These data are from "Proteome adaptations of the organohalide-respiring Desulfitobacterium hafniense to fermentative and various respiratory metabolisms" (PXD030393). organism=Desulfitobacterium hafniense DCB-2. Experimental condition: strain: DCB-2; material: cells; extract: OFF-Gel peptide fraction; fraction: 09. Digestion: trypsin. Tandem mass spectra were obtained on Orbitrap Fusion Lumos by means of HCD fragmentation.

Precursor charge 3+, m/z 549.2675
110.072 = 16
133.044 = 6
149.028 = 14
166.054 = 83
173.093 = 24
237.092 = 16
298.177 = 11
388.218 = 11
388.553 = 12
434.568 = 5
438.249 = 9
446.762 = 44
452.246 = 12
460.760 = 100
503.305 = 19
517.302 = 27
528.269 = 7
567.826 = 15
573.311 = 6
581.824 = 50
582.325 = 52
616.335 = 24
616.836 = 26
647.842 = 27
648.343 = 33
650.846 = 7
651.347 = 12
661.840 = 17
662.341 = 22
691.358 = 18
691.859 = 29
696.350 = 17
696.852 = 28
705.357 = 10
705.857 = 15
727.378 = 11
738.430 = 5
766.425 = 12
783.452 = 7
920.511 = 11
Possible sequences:
#1 (tmt)-GRPGWHIEC(cam)SAM(ox) (prob. 99%)
Chemical formula: C67[13C]4H109N20[15N]O20S2
Calculated monoisotopic mass: 1644.7704 Da
Precursor mass error: +6.3 ppm
Intensity explained: 61%
Protein: Cysteine--tRNA ligase (cysS, B8G1U2)
Peptide ends: one end was not made by the enzyme
Residues whose order the peaks leave open: G1-W5
Fragment assignments:
ion	m/z
y1	166.054
y2	237.092
b5	783.452
b6	920.511
b6^2	460.760
b7^2	517.302
b8^2	581.824
b9^2	661.840
b10^2	705.357
y2-CH4SO	173.093
b5-NH3	766.425
b6-NH3^2	452.246
b8-NH3^2	573.311
b10-H2O^2	696.350
Imm-H	110.072
Imm-C(cam)	133.044
b8^2 iso1	582.325
b9^2 iso1	662.341
b10-H2O^2 iso1	696.852
b10^2 iso1	705.857